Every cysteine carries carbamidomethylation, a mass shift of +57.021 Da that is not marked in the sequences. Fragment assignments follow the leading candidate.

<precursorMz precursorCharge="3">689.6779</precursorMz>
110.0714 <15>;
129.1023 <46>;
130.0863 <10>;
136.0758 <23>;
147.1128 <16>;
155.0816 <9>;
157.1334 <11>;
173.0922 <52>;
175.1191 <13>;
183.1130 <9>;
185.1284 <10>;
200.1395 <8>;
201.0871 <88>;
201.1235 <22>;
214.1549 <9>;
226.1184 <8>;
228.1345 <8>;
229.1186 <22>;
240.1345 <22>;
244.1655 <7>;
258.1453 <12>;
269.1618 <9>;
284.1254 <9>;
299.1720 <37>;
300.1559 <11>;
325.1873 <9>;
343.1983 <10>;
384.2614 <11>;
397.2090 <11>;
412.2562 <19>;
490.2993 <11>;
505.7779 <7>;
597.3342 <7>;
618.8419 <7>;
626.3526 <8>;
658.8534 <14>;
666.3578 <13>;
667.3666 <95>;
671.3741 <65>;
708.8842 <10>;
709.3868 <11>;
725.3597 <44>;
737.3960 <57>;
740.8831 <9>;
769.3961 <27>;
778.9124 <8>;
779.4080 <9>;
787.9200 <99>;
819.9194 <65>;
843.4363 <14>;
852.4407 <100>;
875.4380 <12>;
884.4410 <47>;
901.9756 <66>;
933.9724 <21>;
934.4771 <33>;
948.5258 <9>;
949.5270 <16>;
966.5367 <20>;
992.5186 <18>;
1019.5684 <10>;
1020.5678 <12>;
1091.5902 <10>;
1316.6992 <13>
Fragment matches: 136.08 = immonium Y, 173.09 = a2, 175.12 = y1, 201.09 = b2, 299.17 = internal QVA, 300.16 = b3, 325.19 = internal PQV, 490.30 = y4, 618.84 = y10^2+, 658.85 = y11-NH3^2+, 667.37 = y11^2+, 708.88 = y12-CH4SO^2+, 709.39 = y12-CH4SO^2+ 13C, 737.40 = y13-CH4SO^2+, 740.88 = y12^2+, 769.40 = y13^2+, 787.92 = y14-CH4SO^2+, 819.92 = y14^2+, 852.44 = y15-CH4SO^2+, 875.44 = y15-H2O^2+, 884.44 = y15^2+, 901.98 = y16-CH4SO^2+, 933.97 = y16^2+, 934.48 = y16^2+ 13C, 992.52 = y8-NH3, 1091.59 = y9-NH3, 1316.70 = y11-NH3
Peptide: AEVETGM[+15.9949]PQVAYRETITR
Match confidence: 0.99
Other contenders: none close
Modifications: oxidation on M7
Monoisotopic mass: 2066.0103 Da
Precursor mass error: +0.8 ppm
Bonds covered: 9 of 17

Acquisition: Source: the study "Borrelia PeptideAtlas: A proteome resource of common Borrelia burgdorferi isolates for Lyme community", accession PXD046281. The material is from Borreliella burgdorferi. Conditions of this sample: run type: fraction series; strain: B31-5A4; extract: total proteome, high pH reversed-phase fractionation; fraction: fraction 14.